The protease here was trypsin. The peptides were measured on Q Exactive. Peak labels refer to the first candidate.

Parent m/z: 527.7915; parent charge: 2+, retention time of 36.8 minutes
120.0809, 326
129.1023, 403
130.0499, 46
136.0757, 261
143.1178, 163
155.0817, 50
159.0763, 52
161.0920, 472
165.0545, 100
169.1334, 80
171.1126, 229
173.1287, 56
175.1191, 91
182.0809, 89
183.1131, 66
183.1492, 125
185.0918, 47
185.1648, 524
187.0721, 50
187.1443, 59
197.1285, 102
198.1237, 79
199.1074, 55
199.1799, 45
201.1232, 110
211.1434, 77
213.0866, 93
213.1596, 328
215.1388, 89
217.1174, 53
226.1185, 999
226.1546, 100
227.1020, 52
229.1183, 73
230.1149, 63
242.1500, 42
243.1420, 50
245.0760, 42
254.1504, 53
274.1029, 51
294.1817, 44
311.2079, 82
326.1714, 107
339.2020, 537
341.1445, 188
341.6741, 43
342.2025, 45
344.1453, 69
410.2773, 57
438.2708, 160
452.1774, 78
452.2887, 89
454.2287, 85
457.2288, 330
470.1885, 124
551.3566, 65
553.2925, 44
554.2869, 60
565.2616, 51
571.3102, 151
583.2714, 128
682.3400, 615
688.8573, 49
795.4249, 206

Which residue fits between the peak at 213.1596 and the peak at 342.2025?
The gap equals 129.0429 and corresponds to glutamate (E), which has a residue mass of 129.0426.

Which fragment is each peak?
ion	m/z
y2	161.09
b2	213.16
b3	342.20
b4	457.23
b5	554.29
b6	682.34
b7	795.42
y3-H2O	242.15
a2	185.16
PQI internal	339.20
DPQ internal	341.14
VED internal	344.15
PQIV internal	438.27
DPQI internal	454.23
EDPQ internal	470.19

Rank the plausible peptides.
LVEDPQIVAA
Confidence: secure, 99%

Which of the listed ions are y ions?
y2.

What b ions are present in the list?
b2, b3, b4, b5, b6 and b7.

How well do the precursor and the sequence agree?
The computed m/z is 527.7926; the error is therefore -2.1 ppm.